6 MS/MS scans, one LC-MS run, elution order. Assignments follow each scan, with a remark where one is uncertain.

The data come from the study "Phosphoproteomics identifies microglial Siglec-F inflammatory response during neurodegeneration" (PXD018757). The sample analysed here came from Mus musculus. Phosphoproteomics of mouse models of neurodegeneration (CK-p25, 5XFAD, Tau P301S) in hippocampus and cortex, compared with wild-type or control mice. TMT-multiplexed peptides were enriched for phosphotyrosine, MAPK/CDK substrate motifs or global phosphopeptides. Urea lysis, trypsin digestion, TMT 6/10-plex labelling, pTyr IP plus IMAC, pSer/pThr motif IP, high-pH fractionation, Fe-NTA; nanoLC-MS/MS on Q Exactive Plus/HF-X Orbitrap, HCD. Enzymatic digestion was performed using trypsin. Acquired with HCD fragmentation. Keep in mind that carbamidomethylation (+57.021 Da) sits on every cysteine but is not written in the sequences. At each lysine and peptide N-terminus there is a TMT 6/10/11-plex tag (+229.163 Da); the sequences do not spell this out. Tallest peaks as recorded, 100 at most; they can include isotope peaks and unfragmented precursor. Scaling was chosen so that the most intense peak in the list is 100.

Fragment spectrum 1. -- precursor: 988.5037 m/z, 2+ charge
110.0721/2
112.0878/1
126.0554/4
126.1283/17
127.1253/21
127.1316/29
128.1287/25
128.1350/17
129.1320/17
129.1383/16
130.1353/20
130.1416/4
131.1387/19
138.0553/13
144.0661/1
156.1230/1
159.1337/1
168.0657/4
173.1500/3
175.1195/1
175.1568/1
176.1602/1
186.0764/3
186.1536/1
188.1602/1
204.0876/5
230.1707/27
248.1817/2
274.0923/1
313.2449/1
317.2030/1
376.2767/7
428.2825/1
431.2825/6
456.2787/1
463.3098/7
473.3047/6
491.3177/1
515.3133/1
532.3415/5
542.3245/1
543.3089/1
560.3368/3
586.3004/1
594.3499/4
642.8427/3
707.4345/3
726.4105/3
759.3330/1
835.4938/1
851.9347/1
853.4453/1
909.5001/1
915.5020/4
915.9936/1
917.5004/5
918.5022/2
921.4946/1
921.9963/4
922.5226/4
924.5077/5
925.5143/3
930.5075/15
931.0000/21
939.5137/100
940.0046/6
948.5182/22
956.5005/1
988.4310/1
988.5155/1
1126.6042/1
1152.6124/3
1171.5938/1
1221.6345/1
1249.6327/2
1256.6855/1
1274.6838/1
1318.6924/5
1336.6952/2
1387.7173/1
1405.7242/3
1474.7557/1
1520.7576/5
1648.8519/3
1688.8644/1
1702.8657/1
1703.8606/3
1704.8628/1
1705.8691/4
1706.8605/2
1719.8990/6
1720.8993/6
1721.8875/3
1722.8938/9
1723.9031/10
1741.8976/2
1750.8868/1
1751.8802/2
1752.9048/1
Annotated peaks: [(376.28, "y(1)"), (463.31, "y(2)"), (594.35, "y(3)"), (707.43, "y(4)"), (835.49, "y(5)"), (922.52, "y(6)"), (1152.61, "y(8)"), (317.20, "b(1)"), (473.30, "b(2)"), (560.34, "b(3)"), (1221.63, "y(9)-98"), (1318.69, "y(10)-98"), (1405.72, "y(11)-98"), (456.28, "b(2)-17"), (542.32, "b(3)-18"), (543.31, "b(3)-17"), (726.41, "b(5)-98"), (956.50, "b(7)-98"), (1171.59, "b(9)-98"), (586.30, "b(9)-98^2+"), (642.84, "b(10)-98^2+"), (532.34, "a(3)"), (939.51, "precursor-98^2+"), (112.09, "R-17 immonium"), (230.17, "whole tag"), (126.13, "reporter ion"), (127.13, "reporter ion"), (127.13, "reporter ion"), (128.13, "reporter ion"), (128.14, "reporter ion"), (129.13, "reporter ion"), (129.14, "reporter ion"), (130.14, "reporter ion"), (130.14, "reporter ion"), (131.14, "reporter ion")]
Likeliest peptide: SRSPS[+79.9663]TESQLMSK
ID confidence: highly likely
Alternative assignments: nothing close
Precursor mass error: +3.9 ppm; Bonds covered: 10 of 12; Taxon: Mus musculus

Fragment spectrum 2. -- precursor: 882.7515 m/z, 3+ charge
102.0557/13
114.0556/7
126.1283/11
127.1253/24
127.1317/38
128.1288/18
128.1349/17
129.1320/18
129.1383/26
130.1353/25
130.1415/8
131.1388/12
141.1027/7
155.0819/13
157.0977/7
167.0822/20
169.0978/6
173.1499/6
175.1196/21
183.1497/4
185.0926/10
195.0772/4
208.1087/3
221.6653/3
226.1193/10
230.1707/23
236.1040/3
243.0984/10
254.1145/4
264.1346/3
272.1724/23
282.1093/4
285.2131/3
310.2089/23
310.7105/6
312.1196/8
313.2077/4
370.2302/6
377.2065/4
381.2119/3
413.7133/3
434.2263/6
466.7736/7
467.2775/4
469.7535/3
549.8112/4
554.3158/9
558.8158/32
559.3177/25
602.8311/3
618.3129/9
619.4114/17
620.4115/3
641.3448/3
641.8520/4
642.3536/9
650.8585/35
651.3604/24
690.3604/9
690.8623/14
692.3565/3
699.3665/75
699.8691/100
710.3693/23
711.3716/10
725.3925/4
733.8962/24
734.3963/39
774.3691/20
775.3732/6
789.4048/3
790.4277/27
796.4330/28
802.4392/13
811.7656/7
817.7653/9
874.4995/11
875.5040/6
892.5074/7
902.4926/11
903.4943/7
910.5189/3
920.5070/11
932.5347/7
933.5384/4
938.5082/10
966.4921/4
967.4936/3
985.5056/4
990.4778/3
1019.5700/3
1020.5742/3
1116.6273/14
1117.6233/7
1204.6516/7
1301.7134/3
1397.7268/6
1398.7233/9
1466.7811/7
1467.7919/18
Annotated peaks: [(175.12, "y(1)"), (619.41, "y(3)"), (310.21, "y(3)^2+"), (932.53, "y(6)"), (466.77, "y(6)^2+"), (1019.57, "y(7)"), (1116.63, "y(8)"), (558.82, "y(8)^2+"), (650.86, "y(10)^2+"), (377.21, "b(1)"), (434.23, "b(2)"), (618.31, "b(4)"), (549.81, "y(8)-18^2+"), (641.85, "y(10)-18^2+"), (1466.78, "y(12)-98"), (733.90, "y(12)-98^2+"), (370.23, "b(2)-64"), (554.32, "b(4)-64"), (641.34, "b(5)-64"), (774.37, "b(6)-98"), (230.17, "whole tag"), (126.13, "reporter ion"), (127.13, "reporter ion"), (127.13, "reporter ion"), (128.13, "reporter ion"), (128.13, "reporter ion"), (129.13, "reporter ion"), (129.14, "reporter ion"), (130.14, "reporter ion"), (130.14, "reporter ion"), (131.14, "reporter ion"), (310.71, "y(3)^2+ iso1"), (467.28, "y(6)^2+ iso1"), (559.32, "y(8)^2+ iso1"), (620.41, "y(3) iso1"), (651.36, "y(10)^2+ iso1"), (734.40, "y(12)-98^2+ iso1"), (775.37, "b(6)-98 iso1"), (933.54, "y(6) iso1"), (1020.57, "y(7) iso1"), (1117.62, "y(8) iso1")]
Likeliest peptide: M[+15.9949]GPSSS[+79.9663]PIPS[+79.9663]PSPSPTDSKR
ID confidence: about even
Alternative assignments: M[+15.9949]GPSS[+79.9663]SPIPS[+79.9663]PSPSPTDSKR - less likely; M[+15.9949]GPSSS[+79.9663]PIPSPS[+79.9663]PSPTDSKR - less likely; M[+15.9949]GPSS[+79.9663]SPIPSPS[+79.9663]PSPTDSKR - less likely
These differ only in where the modification sits.
Taxon: Mus musculus

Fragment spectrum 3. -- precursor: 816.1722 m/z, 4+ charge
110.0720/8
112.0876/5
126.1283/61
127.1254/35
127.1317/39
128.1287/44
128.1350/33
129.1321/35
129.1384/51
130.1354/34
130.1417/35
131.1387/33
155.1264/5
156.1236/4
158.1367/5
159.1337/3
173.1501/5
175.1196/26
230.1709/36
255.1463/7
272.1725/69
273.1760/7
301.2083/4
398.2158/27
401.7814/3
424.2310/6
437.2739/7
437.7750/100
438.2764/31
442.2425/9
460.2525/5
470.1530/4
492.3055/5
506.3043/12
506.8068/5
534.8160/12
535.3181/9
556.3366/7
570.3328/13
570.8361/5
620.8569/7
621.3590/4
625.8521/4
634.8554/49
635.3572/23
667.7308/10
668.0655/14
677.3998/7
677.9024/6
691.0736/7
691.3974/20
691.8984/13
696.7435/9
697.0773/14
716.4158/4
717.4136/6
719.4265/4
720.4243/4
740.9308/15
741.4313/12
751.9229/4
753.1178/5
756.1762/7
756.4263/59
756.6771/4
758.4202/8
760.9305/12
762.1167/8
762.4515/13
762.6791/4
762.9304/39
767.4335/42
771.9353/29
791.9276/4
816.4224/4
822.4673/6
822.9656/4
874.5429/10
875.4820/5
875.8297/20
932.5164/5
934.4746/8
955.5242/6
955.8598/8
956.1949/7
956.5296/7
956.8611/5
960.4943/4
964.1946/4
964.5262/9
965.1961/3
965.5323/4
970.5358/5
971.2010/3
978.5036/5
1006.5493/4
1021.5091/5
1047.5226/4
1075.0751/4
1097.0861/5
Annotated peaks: [(175.12, "y(1)"), (272.17, "y(2)"), (301.21, "b(1)"), (874.54, "b(4)"), (437.78, "b(4)^2+"), (506.30, "b(5)^2+"), (534.82, "b(6)^2+"), (570.33, "b(7)^2+"), (634.86, "b(8)^2+"), (691.40, "b(9)^2+"), (740.93, "b(10)^2+"), (822.47, "b(11)^2+"), (667.73, "b(12)^3+"), (255.15, "y(2)-17"), (442.24, "y(4)-98"), (625.85, "b(8)-18^2+"), (110.07, "H immonium"), (112.09, "R-17 immonium"), (230.17, "whole tag"), (126.13, "reporter ion"), (127.13, "reporter ion"), (127.13, "reporter ion"), (128.13, "reporter ion"), (128.14, "reporter ion"), (129.13, "reporter ion"), (129.14, "reporter ion"), (130.14, "reporter ion"), (130.14, "reporter ion"), (131.14, "reporter ion"), (273.18, "y(2) iso1"), (438.28, "b(4)^2+ iso1"), (506.81, "b(5)^2+ iso1"), (535.32, "b(6)^2+ iso1"), (570.84, "b(7)^2+ iso1"), (635.36, "b(8)^2+ iso1"), (668.07, "b(12)^3+ iso1"), (691.90, "b(9)^2+ iso1"), (741.43, "b(10)^2+ iso1"), (822.97, "b(11)^2+ iso1")]
Likeliest peptide: AKTDHGAEIVYKS[+79.9663]PVVSGDTS[+79.9663]PR
ID confidence: less likely
Alternative assignments: AKTDHGAEIVYKSPVVS[+79.9663]GDTS[+79.9663]PR - less likely; AKTDHGAEIVYKS[+79.9663]PVVS[+79.9663]GDTSPR - less likely
These differ only in where the modification sits.
Taxon: Mus musculus

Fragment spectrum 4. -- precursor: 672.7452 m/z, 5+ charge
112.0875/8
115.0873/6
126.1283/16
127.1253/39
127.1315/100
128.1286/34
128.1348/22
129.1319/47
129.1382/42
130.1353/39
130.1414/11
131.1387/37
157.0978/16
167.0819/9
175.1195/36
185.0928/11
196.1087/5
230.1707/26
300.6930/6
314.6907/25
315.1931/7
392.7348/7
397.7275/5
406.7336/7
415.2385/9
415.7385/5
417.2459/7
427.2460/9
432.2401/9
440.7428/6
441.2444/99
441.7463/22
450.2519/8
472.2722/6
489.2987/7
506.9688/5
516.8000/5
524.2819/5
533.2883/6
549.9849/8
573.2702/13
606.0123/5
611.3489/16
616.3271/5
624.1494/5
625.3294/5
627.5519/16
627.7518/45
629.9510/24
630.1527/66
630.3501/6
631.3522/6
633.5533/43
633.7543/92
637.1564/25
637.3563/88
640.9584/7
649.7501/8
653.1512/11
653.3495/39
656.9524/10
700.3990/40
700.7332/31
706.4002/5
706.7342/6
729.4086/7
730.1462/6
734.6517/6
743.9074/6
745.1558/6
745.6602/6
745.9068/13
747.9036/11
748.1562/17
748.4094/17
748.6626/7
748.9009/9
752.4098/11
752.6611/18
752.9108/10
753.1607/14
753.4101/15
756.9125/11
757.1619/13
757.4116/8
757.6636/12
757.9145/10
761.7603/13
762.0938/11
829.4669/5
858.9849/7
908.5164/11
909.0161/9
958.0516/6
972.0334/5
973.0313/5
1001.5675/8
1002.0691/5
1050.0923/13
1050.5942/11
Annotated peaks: [(175.12, "y(1)"), (417.25, "y(3)"), (516.80, "y(6)^2+"), (506.97, "y(8)^3+"), (549.98, "y(9)^3+"), (472.27, "b(4)"), (314.69, "b(5)^2+"), (406.73, "b(7)^2+"), (858.98, "y(10)-98^2+"), (908.52, "y(11)-98^2+"), (958.05, "y(12)-98^2+"), (1001.57, "y(13)-98^2+"), (1050.09, "y(14)-98^2+"), (611.35, "b(5)-17"), (397.73, "b(7)-18^2+"), (441.24, "b(8)-98^2+"), (533.29, "b(10)-98^2+"), (573.27, "b(10)-18^2+"), (625.33, "b(12)-98^2+"), (653.15, "precursor-98^5+"), (112.09, "R-17 immonium"), (230.17, "whole tag"), (126.13, "reporter ion"), (127.13, "reporter ion"), (127.13, "reporter ion"), (128.13, "reporter ion"), (128.13, "reporter ion"), (129.13, "reporter ion"), (129.14, "reporter ion"), (130.14, "reporter ion"), (130.14, "reporter ion"), (131.14, "reporter ion"), (315.19, "b(5)^2+ iso1"), (441.75, "b(8)-98^2+ iso1"), (653.35, "precursor-98^5+ iso1"), (909.02, "y(11)-98^2+ iso1"), (1002.07, "y(13)-98^2+ iso1"), (1050.59, "y(14)-98^2+ iso1")]
Likeliest peptide: AGGGRPSS[+79.9663]PSPSVVS[+79.9663]EKEKEELER
ID confidence: more likely than not
Alternative assignments: AGGGRPS[+79.9663]SPSPSVVS[+79.9663]EKEKEELER - less likely
These differ only in where the modification sits.
Taxon: Mus musculus

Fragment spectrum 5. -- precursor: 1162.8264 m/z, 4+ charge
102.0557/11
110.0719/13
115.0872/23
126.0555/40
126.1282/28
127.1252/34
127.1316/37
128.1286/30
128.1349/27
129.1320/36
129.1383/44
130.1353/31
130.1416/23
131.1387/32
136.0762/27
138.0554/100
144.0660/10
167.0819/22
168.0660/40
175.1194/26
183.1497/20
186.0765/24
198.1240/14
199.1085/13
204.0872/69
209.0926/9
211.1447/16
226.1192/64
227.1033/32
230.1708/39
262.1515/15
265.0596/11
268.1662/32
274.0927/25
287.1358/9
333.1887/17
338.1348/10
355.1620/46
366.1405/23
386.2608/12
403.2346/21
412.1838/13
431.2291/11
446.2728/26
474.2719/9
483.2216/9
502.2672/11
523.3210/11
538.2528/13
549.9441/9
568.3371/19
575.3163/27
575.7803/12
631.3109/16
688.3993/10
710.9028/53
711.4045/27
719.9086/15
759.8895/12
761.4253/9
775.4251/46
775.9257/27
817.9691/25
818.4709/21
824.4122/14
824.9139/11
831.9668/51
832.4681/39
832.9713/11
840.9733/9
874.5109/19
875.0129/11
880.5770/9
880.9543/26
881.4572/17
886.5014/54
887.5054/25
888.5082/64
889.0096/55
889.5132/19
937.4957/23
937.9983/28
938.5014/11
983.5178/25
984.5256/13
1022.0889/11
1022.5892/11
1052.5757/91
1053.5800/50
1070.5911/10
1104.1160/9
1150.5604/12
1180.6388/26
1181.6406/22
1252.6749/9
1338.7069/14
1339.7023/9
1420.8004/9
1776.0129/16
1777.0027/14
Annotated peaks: [(175.12, "y(1)"), (262.15, "y(2)"), (333.19, "y(3)"), (446.27, "y(4)"), (575.32, "y(5)"), (688.40, "y(6)"), (886.50, "y(8)"), (1150.56, "y(10)"), (575.78, "y(10)^2+"), (386.26, "b(2)"), (523.32, "b(3)"), (880.58, "b(4)"), (759.89, "b(10)^2+"), (824.41, "b(11)^2+"), (549.94, "b(11)^3+"), (880.95, "b(12)^2+"), (937.50, "b(13)^2+"), (1052.58, "y(10)-98"), (1180.64, "y(12)-98"), (1338.71, "y(14)-98"), (568.34, "b(7)-98^2+"), (1420.80, "b(10)-98"), (710.90, "b(10)-98^2+"), (775.43, "b(11)-98^2+"), (831.97, "b(12)-98^2+"), (1776.01, "b(13)-98"), (888.51, "b(13)-98^2+"), (1022.09, "b(16)-98^2+"), (183.15, "int. LP-28"), (198.12, "int. PQ-28"), (199.11, "int. PT"), (209.09, "int. EP-18"), (211.14, "int. LP"), (226.12, "int. PQ"), (227.10, "int. EP"), (265.06, "int. PS[+79.9663]"), (268.17, "int. PLG"), (287.14, "int. GASA"), (355.16, "int. EPQ"), (412.18, "int. PQEG"), (431.23, "int. PLGY"), (483.22, "int. PQEGA"), (502.27, "int. PLGYA"), (631.31, "int. PLGYAE"), (102.06, "E immonium"), (110.07, "H immonium"), (136.08, "Y immonium"), (230.17, "whole tag"), (126.13, "reporter ion"), (127.13, "reporter ion"), (127.13, "reporter ion"), (128.13, "reporter ion"), (128.13, "reporter ion"), (129.13, "reporter ion"), (129.14, "reporter ion"), (130.14, "reporter ion"), (130.14, "reporter ion"), (131.14, "reporter ion"), (711.40, "b(10)-98^2+ iso1"), (775.93, "b(11)-98^2+ iso1"), (824.91, "b(11)^2+ iso1"), (832.47, "b(12)-98^2+ iso1"), (832.97, "b(12)-98^2+ iso2"), (881.46, "b(12)^2+ iso1"), (887.51, "y(8) iso1"), (889.01, "b(13)-98^2+ iso1"), (889.51, "b(13)-98^2+ iso2"), (938.00, "b(13)^2+ iso1"), (938.50, "b(13)^2+ iso2"), (1022.59, "b(16)-98^2+ iso1"), (1053.58, "y(10)-98 iso1"), (1181.64, "y(12)-98 iso1"), (1339.70, "y(14)-98 iso1"), (1777.00, "b(13)-98 iso1")]
Likeliest peptide: GVHKEGS[+79.9663]LGDELLPLGYAEPEPQEGASAGAPS[+79.9663]PTLELASR
ID confidence: almost certain
Alternative assignments: nothing close
Precursor mass error: +4.6 ppm; Bonds covered: 15 of 39; Taxon: Mus musculus

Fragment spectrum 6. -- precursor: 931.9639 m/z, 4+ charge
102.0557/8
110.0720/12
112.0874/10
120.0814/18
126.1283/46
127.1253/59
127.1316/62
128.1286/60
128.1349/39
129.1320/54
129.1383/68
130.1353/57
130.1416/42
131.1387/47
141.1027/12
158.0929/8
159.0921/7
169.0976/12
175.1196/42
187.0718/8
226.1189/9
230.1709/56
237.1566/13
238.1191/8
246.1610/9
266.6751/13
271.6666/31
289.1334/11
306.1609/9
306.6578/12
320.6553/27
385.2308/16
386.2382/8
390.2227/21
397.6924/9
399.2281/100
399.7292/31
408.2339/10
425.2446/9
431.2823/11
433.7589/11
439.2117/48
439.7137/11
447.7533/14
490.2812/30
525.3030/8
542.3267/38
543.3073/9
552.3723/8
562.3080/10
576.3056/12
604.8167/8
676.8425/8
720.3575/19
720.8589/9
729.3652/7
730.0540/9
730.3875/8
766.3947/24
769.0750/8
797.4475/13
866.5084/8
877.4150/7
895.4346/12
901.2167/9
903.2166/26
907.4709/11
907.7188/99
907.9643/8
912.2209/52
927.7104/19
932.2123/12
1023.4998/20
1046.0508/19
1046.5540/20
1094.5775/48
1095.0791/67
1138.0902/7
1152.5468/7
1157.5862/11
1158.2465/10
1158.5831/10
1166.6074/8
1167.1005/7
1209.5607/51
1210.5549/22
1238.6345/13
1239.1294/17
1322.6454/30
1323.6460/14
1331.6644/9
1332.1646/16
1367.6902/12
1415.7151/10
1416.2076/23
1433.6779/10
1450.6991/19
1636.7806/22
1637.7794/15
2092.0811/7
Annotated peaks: [(175.12, "y(1)"), (306.16, "y(2)"), (490.28, "y(4)"), (766.39, "y(6)"), (1023.50, "y(8)"), (1152.55, "y(9)"), (1209.56, "y(10)"), (1322.65, "y(11)"), (1450.70, "y(12)"), (1636.78, "y(13)"), (1046.05, "y(15)^2+"), (1094.58, "y(16)^2+"), (730.05, "y(16)^3+"), (1138.09, "y(17)^2+"), (1166.61, "y(18)^2+"), (1238.63, "y(20)^2+"), (1331.66, "y(22)^2+"), (237.16, "b(2)^2+"), (320.66, "b(3)^2+"), (397.69, "b(5)^2+"), (895.43, "b(6)"), (1415.72, "b(23)^2+"), (158.09, "y(1)-17"), (289.13, "y(2)-17"), (1433.68, "y(12)-17"), (1157.59, "y(18)-18^2+"), (542.33, "b(3)-98"), (271.67, "b(3)-98^2+"), (797.45, "b(6)-98"), (877.42, "b(6)-18"), (399.23, "b(6)-98^2+"), (439.21, "b(6)-18^2+"), (447.75, "b(7)-98^2+"), (576.31, "b(10)-98^2+"), (604.82, "b(11)-98^2+"), (676.84, "b(13)-98^2+"), (720.36, "b(14)-98^2+"), (907.47, "precursor-98^4+"), (927.71, "precursor-17^4+"), (141.10, "int. PA-28"), (169.10, "int. PA"), (187.07, "int. GE"), (226.12, "int. PAG"), (552.37, "int. PPK"), (866.51, "int. PPKWQ"), (102.06, "E immonium"), (112.09, "R-17 immonium"), (120.08, "F immonium"), (159.09, "W immonium"), (230.17, "whole tag"), (126.13, "reporter ion"), (127.13, "reporter ion"), (127.13, "reporter ion"), (128.13, "reporter ion"), (128.13, "reporter ion"), (129.13, "reporter ion"), (129.14, "reporter ion"), (130.14, "reporter ion"), (130.14, "reporter ion"), (131.14, "reporter ion"), (399.73, "b(6)-98^2+ iso1"), (439.71, "b(6)-18^2+ iso1"), (720.86, "b(14)-98^2+ iso1"), (730.39, "y(16)^3+ iso1"), (1046.55, "y(15)^2+ iso1"), (1095.08, "y(16)^2+ iso1"), (1167.10, "y(18)^2+ iso1"), (1210.55, "y(10) iso1"), (1239.13, "y(20)^2+ iso1"), (1323.65, "y(11) iso1"), (1332.16, "y(22)^2+ iso1"), (1416.21, "b(23)^2+ iso1"), (1637.78, "y(13) iso1")]
Likeliest peptide: SRS[+79.9663]PGTPAGEGSGSPPKWQIGEQEFEALMR
ID confidence: more likely than not
Alternative assignments: SRSPGT[+79.9663]PAGEGSGSPPKWQIGEQEFEALMR - less likely
These differ only in where the modification sits.
Taxon: Mus musculus